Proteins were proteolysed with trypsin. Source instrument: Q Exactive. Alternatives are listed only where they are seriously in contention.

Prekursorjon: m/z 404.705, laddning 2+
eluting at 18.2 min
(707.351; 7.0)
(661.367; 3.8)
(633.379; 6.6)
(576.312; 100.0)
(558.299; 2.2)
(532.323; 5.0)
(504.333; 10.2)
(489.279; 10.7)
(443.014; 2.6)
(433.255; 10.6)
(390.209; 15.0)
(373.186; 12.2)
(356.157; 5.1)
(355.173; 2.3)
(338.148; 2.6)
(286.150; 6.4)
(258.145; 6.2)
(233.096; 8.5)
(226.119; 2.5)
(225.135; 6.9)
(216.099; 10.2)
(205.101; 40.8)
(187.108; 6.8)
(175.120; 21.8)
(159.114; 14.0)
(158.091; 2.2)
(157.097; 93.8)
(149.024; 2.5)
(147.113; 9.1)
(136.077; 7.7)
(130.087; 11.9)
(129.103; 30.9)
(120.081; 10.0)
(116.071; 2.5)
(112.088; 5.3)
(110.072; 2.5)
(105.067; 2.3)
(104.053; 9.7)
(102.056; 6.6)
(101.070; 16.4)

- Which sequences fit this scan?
  TMSVSQR
Est. probability: 0.99
Also possible: none in contention

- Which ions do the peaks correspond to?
  y1 +R 175.120; y3 +SQ 390.209; y4 +V 489.279; y5 +S 576.312; y6 +M 707.351; b2 +TM 233.096; y1-NH3 158.091; y2-NH3 286.150; y3-NH3 373.186; y5-H2O 558.299; a2 205.101; internal SV-CO 159.114; internal SV 187.108; internal SQ 216.099; immonium Q 101.070; immonium M 104.053; immonium R-NH3 112.088

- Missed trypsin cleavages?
  No, none.